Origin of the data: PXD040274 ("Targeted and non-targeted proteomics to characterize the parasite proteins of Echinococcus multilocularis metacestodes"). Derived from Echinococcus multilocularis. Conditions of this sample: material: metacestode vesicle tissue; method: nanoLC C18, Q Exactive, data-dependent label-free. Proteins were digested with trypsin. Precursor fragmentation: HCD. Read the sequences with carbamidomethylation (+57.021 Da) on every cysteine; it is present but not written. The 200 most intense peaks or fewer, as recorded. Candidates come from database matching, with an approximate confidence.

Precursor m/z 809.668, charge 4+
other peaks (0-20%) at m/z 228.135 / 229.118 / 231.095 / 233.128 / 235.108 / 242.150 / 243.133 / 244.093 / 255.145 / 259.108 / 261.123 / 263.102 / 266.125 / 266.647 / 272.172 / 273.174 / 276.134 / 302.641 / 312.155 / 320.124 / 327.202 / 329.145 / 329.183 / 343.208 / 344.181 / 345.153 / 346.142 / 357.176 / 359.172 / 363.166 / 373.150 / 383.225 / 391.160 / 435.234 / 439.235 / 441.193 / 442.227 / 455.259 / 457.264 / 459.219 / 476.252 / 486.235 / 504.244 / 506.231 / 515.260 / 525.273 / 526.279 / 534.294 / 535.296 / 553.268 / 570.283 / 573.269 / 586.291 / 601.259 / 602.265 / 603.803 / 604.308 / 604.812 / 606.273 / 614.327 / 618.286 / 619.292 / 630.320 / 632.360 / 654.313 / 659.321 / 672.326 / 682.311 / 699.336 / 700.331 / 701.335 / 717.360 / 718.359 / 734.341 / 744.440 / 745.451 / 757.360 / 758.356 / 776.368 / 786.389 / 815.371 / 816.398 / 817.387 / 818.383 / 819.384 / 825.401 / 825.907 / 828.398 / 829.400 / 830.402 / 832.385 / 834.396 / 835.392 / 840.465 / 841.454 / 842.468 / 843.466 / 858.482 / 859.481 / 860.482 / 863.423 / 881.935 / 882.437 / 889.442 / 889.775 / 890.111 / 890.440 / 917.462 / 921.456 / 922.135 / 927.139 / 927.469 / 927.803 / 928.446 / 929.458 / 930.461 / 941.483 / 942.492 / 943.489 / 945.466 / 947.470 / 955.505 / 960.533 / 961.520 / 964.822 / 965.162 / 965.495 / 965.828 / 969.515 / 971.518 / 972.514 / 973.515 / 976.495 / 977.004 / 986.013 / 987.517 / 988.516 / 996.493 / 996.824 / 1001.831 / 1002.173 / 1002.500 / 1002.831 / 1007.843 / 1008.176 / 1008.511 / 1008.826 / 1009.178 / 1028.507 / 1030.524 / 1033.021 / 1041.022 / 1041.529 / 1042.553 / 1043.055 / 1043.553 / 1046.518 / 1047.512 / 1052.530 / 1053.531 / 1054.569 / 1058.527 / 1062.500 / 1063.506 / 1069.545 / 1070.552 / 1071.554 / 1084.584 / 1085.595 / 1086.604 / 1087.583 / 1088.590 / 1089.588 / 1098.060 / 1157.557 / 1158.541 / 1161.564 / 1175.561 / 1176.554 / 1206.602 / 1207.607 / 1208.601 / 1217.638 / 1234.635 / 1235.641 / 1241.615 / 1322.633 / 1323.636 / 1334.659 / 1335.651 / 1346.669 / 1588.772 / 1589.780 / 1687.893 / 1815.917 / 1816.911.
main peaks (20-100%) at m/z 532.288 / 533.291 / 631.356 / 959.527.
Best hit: TIELLNDRVFANSLTDVQHQLAGFNTYR (99%)
Mods: none
Elemental formula: C143H223N41O45
Bond coverage: 19 of 27
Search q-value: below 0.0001
Protein: Spectrin beta chain (EmuJ_000849000, A0A068YF82)
Location: 307-334
Protein's organism: Echinococcus multilocularis
Residues whose order the peaks leave open: T1-I2, N6-R8, F10-S13, T26-R28
Peak assignments: 1069.545 y9; 941.483 y8; 828.398 y7; 1008.176 y26+++ iso1; 1070.552 y9 iso1; 757.360 y6; 1206.602 y10; 1008.511 y26+++ iso2; 717.360 y12++; 942.492 y8 iso1; 344.181 b3; 1007.843 y26+++; 276.134 int AGF; 603.803 y10++; 1207.607 y10 iso1; 604.308 y10++ iso1; 829.400 y7 iso1; 700.331 y5; 927.469 y24+++ iso1; 553.268 y4; 1334.659 y11; 965.162 y25+++ iso1; 965.495 y25+++ iso2; 363.166 int FNT; 927.803 y24+++ iso2; 825.401 y14++; 927.139 y24+++; 1052.530 y9-NH3; 758.356 y6 iso1; 1071.554 y9 iso2; 943.489 y8 iso2; 889.775 y23+++ iso1; 1335.651 y11 iso1; 825.907 y14++ iso1; 890.440 y23+++ iso3; 964.822 y25+++; 890.111 y23+++ iso2; 881.935 y15++; 701.335 y5 iso1; 1208.601 y10 iso2; 1687.893 b15; 889.442 y23+++; 604.812 y10++ iso2; 242.150 int LAG; 965.828 y25+++ iso3; 439.235 y3; 457.264 b4; 830.402 y7 iso2; 1053.531 y9-NH3 iso1; 816.398 y14-H2O++; 882.437 y15++ iso1; 345.153 int FNT-H2O; 1054.569 b9; 659.321 y11-NH3++; 955.505 b8